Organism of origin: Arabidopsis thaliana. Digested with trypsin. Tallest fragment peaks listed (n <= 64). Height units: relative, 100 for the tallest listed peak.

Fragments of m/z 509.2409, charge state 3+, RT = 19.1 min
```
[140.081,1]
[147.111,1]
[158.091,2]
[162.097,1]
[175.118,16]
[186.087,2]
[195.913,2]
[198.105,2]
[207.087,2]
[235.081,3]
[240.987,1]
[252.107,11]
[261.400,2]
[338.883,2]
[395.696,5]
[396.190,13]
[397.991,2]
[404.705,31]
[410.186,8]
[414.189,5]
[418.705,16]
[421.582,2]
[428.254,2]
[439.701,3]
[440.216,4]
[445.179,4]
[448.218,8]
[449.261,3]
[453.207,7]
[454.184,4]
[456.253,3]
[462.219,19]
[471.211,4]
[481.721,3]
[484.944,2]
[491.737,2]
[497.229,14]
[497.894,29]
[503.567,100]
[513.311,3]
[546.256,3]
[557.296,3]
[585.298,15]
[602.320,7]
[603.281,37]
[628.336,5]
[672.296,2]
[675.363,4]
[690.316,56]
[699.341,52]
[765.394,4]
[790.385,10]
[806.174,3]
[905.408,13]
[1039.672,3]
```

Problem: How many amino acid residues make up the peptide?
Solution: It contains 13 residues.

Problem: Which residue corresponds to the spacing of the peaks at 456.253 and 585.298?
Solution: Subtraction gives 129.045, which matches the residue mass of glutamate (E) (129.043).

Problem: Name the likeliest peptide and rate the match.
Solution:
* GRLEENHSGNQER, high, 99%

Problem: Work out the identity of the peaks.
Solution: 175.12 y1 +R | 546.26 y4 +NQE | 603.28 y5 +G | 690.32 y6 +S | 414.19 y7++ +H | 471.21 y8++ +N | 456.25 b4 | 585.30 b5 +E | 699.34 b6 +N | 418.71 b7++ +H | 462.22 b8++ +S | 158.09 y1-NH3 | 672.30 y6-H2O | 410.19 b7-NH3++ | 905.41 b8-H2O | 453.21 b8-H2O++ | 481.72 b9-H2O++ | 503.57 precursor-NH3+++ | 252.11 internal NH